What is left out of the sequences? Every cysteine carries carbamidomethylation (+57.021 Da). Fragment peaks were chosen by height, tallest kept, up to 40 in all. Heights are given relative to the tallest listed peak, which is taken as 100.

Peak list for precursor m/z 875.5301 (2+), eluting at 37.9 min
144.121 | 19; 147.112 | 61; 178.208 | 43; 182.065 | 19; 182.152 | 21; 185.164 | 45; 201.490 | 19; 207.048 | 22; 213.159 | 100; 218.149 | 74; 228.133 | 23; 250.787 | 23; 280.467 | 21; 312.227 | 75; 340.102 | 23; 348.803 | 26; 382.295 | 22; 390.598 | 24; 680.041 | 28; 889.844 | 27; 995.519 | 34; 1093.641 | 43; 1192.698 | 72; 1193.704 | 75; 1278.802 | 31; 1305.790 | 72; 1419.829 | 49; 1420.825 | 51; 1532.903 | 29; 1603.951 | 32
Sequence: VIVIGPRPSSSVLNLAK (very high)
Backbone bonds with an ion: 8 of 16
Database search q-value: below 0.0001
Protein match: Alpha-glycosyltransferase-like protein Glycosyltransferase family 4 (Fjoh_0338, A5FN53)
Residues: 252-268
Neutral mass: 1749.046 Da
Residues whose order the peaks leave open: V1-I2, I4-S11
Explained peaks: [(213.159, "b2"), (1193.704, "b12+i"), (312.227, "b3"), (218.149, "y2"), (1305.790, "b13"), (1192.698, "b12"), (147.112, "y1"), (1420.825, "y14-H2O"), (1419.829, "b14"), (185.164, "a2"), (1093.641, "b11"), (1603.951, "b16"), (1532.903, "b15"), (228.133, "internal LN")]

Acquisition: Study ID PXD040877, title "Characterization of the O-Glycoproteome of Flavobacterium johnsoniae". The sample was prepared from Flavobacterium johnsoniae UW101. Experimental condition: strain: UW101; extract: SDS-PAGE gel bands, trypsin digest. enzyme=trypsin. MS/MS acquired on Orbitrap Fusion Lumos.